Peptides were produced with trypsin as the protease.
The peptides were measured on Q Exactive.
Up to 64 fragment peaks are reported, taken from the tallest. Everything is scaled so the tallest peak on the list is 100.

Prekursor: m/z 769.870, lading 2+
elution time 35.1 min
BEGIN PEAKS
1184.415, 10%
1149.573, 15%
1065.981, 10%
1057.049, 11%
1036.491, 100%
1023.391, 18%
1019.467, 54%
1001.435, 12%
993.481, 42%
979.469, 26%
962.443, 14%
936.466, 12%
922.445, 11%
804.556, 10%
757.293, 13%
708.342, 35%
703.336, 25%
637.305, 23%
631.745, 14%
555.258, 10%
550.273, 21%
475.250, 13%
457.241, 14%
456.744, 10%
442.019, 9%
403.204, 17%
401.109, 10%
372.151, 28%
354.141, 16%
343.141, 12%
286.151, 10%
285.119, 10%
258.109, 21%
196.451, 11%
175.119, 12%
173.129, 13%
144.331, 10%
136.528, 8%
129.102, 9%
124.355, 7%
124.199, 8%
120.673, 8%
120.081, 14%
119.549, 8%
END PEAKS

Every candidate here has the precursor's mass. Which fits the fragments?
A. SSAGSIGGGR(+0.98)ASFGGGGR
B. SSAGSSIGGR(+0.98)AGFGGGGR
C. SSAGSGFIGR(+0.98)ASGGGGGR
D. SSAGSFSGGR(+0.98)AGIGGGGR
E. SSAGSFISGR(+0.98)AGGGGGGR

A, that is, SSAGSIGGGR(+0.98)ASFGGGGR. How many b and y ions does each candidate match? 9 for A, 4 for B, 3 for C, 3 for D and 3 for E.

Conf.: very likely
Interpreted peaks: y12 1036.491, y12-NH3 1019.467, y8 708.342, b5-H2O 372.151, y11 979.469, y7 637.305, y6 550.273, y5 403.204, y13 1149.573, y11-NH3 962.443, immonium F 120.081, y1 175.119, y10 922.445, b4-H2O 285.119, int. GR(+0.98)A 286.151